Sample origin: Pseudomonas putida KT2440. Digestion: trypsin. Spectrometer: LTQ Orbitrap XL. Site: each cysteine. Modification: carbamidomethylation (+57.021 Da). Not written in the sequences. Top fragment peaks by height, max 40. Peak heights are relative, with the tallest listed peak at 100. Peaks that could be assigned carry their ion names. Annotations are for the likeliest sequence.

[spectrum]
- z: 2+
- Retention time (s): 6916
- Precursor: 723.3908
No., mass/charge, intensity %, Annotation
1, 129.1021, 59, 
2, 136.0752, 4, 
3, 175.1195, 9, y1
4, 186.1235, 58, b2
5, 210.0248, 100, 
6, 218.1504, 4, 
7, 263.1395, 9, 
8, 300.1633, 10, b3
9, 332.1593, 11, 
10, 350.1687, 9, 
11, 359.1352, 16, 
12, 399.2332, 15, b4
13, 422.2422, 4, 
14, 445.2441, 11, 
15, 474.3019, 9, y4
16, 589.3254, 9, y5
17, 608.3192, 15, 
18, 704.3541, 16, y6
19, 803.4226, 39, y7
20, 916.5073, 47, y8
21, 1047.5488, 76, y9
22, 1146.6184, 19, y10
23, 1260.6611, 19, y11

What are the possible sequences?
GKNVMLVDDSIVR
Reliability: 0.99

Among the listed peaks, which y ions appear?
y1, y4, y5, y6, y7, y8, y9, y10 and y11.

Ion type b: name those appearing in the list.
b2, b3 and b4.

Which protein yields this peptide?
Amidophosphoribosyltransferase (purF, Q88LD5), residues 358 to 370.

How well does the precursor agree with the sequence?
m/z calculated: 723.3927. Resulting error: -2.6 ppm.